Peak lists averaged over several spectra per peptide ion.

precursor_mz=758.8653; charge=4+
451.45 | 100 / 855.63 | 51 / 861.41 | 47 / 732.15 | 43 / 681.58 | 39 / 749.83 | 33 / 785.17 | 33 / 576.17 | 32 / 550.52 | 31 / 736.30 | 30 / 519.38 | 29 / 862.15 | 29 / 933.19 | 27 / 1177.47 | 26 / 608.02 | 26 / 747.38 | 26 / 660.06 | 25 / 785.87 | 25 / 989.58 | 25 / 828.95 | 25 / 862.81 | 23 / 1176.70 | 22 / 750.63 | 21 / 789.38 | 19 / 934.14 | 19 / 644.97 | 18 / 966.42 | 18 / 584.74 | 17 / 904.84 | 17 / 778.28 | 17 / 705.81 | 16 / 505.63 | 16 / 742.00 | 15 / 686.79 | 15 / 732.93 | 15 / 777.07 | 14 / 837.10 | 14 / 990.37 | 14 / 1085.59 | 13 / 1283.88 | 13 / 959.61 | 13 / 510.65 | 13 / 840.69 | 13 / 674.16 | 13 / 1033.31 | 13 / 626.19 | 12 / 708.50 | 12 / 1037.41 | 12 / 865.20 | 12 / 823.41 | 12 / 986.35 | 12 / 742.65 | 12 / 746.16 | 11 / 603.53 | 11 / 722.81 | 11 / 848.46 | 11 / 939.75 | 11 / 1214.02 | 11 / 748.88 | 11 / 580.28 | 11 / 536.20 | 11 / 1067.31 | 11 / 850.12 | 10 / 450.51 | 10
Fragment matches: 451.45 y1, 732.15 y10++, 681.58 y3, 550.52 y2, 933.19 y14++, 608.02 y8++, 989.58 y15++, 1176.70 b19++, 1283.88 b9, 959.61 b15++, 1033.31 b16++
Leading candidate: [+304.2054]-C[+57.0215]SDVSTTIDSSLTM[+15.9949]VM[+15.9949]GDDMVK[+304.2054]
Match confidence: 0.80
Lower-ranked matches: [+304.2054]-C[+57.0215]SDVSTTIDSSLTM[+15.9949]VMGDDM[+15.9949]VK[+304.2054] - 0.05
The site of the modification is ambiguous.
Protein: Glyceraldehyde-3-phosphate dehydrogenase GAPB, chloroplastic (GAPB, P25857)
Residues: 371-392
Protein's organism: Arabidopsis thaliana

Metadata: The sample analysed here came from Arabidopsis thaliana. Precursors were fragmented using CID. Fragment m/z values are accurate only to about 0.5.